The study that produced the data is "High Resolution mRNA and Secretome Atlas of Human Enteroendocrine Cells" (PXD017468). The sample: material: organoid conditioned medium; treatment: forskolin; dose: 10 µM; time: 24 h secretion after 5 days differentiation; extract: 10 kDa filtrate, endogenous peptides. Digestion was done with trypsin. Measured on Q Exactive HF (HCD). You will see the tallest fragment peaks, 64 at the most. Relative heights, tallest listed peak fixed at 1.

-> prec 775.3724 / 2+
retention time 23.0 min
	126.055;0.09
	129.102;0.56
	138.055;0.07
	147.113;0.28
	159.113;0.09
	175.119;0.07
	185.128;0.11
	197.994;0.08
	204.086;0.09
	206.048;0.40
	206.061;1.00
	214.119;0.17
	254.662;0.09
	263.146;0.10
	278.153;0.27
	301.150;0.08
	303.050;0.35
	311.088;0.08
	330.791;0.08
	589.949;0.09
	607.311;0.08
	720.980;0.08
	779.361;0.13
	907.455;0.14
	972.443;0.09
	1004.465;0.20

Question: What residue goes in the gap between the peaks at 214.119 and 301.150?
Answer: Measured gap 87.031 versus residue mass 87.032: a match to serine (S).

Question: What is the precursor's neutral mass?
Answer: First m/z − 1.00728, then × 2: 1548.730 Da.

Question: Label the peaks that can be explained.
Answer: 129.10 -> y1-18 | 147.11 -> y1 | 214.12 -> b2 | 278.15 -> y2 | 301.15 -> b3 | 607.31 -> y5 | 779.36 -> y7 | 907.46 -> y8 | 1004.47 -> y9-17

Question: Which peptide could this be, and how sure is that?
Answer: VNSPMNKGDTEVMK
Match probability: 0.99

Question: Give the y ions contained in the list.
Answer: y1, y2, y5, y7 and y8.

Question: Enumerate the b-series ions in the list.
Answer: b2 and b3.